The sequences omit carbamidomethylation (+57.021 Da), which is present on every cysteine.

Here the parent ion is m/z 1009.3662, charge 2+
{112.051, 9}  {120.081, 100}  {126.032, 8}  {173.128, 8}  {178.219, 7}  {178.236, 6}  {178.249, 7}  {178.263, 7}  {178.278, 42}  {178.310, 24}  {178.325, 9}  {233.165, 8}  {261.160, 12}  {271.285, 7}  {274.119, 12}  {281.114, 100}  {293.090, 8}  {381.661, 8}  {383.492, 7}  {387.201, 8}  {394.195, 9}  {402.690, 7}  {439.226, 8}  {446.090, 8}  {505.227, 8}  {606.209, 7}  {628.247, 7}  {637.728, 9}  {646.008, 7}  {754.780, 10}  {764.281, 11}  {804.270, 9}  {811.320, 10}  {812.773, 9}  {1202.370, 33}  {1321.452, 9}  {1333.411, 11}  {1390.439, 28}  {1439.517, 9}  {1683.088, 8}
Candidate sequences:
#1 KESESES(+79.97)DDDMGFSLFD, 40%
#2 KESES(+79.97)ESDDDMGFSLFD, 35%
#3 KES(+79.97)ESESDDDMGFSLFD, 15%
Localization is not certain.
Protein: Large ribosomal subunit protein P1 (A0A913Y023)
Position in protein: 95-111
Peak annotations (top candidate):
{112.051, 9}[unassigned]  {120.081, 100}[immonium F]  {126.032, 8}[unassigned]  {173.128, 8}[unassigned]  {178.219, 7}[unassigned]  {178.236, 6}[unassigned]  {178.249, 7}[unassigned]  {178.263, 7}[unassigned]  {178.278, 42}[unassigned]  {178.310, 24}[unassigned]  {178.325, 9}[unassigned]  {233.165, 8}[internal LF-CO]  {261.160, 12}[internal LF]  {271.285, 7}[unassigned]  {274.119, 12}[unassigned]  {281.114, 100}[y2]  {293.090, 8}[unassigned]  {381.661, 8}[unassigned]  {383.492, 7}[unassigned]  {387.201, 8}[unassigned]  {394.195, 9}[y3]  {402.690, 7}[unassigned]  {439.226, 8}[unassigned]  {446.090, 8}[unassigned]  {505.227, 8}[unassigned]  {606.209, 7}[unassigned]  {628.247, 7}[unassigned]  {637.728, 9}[unassigned]  {646.008, 7}[unassigned]  {754.780, 10}[unassigned]  {764.281, 11}[unassigned]  {804.270, 9}[b14-NH3²⁺]  {811.320, 10}[unassigned]  {812.773, 9}[b14²⁺]  {1202.370, 33}[b10]  {1321.452, 9}[unassigned]  {1333.411, 11}[b11]  {1390.439, 28}[b12]  {1439.517, 9}[b13-H3PO4]  {1683.088, 8}[unassigned]

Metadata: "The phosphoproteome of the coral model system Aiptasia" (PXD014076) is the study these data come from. The sample under study is from Exaiptasia diaphana. Recorded for this sample: material: whole anemones; extract: TiO2 phosphopeptide enrichment after high pH fractionation. Enzymatic digestion was performed using trypsin. These are deconvoluted peaks, so an ion of higher charge, the precursor included, can appear at its 1+ m/z.